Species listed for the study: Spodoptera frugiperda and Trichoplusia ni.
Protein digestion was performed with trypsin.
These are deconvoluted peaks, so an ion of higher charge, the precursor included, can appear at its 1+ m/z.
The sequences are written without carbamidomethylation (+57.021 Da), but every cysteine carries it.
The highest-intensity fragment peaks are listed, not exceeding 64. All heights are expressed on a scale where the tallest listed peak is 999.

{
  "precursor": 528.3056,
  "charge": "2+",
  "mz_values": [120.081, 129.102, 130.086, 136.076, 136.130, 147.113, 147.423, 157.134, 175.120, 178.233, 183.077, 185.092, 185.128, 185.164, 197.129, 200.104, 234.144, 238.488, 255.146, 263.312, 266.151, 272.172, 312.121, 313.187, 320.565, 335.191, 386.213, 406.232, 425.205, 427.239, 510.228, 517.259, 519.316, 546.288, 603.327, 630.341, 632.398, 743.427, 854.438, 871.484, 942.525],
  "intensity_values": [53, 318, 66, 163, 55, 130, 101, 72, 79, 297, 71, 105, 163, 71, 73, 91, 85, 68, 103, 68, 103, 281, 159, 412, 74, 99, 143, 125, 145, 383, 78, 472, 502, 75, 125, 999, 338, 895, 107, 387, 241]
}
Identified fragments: 157.134 is a_2 | 175.120 is y_1 | 185.128 is b_2 | 200.104 is internal AQ | 255.146 is y_2-NH3 | 272.172 is y_2 | 313.187 is b_3 | 386.213 is y_3 | 517.259 is y_4 | 630.341 is y_5 | 743.427 is y_6 | 871.484 is y_7 | 942.525 is y_8
Possible sequences:
1. IAQIIMNPR, 0.99
Chemical formula: C46H82N14O12S; Monoisotopic mass: 1054.5957 Da; Share of listed intensity explained: 52%; Backbone bonds with an ion: 8 of 8; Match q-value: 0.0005; Organism: Trichoplusia ni